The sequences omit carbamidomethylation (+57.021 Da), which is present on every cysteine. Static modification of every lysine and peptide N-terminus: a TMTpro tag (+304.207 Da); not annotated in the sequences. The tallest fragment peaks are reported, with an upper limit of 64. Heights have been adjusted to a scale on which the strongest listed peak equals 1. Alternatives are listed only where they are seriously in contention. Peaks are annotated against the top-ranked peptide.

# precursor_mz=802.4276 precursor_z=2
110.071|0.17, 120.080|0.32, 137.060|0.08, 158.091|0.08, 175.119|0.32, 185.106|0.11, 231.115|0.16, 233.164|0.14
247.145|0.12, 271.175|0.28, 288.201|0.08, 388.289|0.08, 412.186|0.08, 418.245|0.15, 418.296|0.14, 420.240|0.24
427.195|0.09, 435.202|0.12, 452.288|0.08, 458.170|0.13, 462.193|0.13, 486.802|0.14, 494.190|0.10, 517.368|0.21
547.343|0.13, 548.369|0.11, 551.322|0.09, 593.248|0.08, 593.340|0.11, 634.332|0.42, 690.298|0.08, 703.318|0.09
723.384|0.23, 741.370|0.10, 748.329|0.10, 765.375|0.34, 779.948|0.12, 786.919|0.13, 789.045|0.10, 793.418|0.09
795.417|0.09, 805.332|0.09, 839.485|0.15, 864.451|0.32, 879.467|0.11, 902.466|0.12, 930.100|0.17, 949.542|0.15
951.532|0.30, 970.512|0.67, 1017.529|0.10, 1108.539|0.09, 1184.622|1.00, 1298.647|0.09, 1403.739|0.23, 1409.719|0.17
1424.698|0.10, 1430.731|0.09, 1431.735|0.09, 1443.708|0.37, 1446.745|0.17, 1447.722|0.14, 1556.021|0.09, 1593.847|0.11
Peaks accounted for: 175.119 -> y1 +R, 288.201 -> y2 +I, 593.340 -> y5 +ASF, 839.485 -> y7 +VF, 970.512 -> y8 +M, 1184.622 -> y10 +VD, 420.240 -> b1 +D, 634.332 -> b3 +VD, 765.375 -> b4 +M, 864.451 -> b5 +V, 158.091 -> y1-NH3, 271.175 -> y2-NH3, 418.245 -> y3-NH3, 723.384 -> y6-NH3, 1298.647 -> b9-H2O, 793.418 -> precursor-H2O²⁺, 231.115 -> int(MV), 247.145 -> int(VF), 120.080 -> imm. F
Candidate: DVDMVFASFIR [99%]
Mods: only the fixed ones | Molecular formula: C67[13C]7H115N15[15N]2O20S | Explained intensity: 47% | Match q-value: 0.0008 | Source protein: Pyruvate kinase PKM (PKM, P14618) | Protein positions: 236-246 | Residues the ladder does not order: V2-D3, A7-F9

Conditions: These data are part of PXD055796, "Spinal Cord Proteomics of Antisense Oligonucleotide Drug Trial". The biological material was derived from Homo sapiens. Sample details: run type: fraction series; material: spinal cord tissue; extract: high-pH reversed-phase peptide fraction; fraction: 06. Digestion of the proteins employed trypsin. MS/MS on Orbitrap Astral, fragmentation by HCD.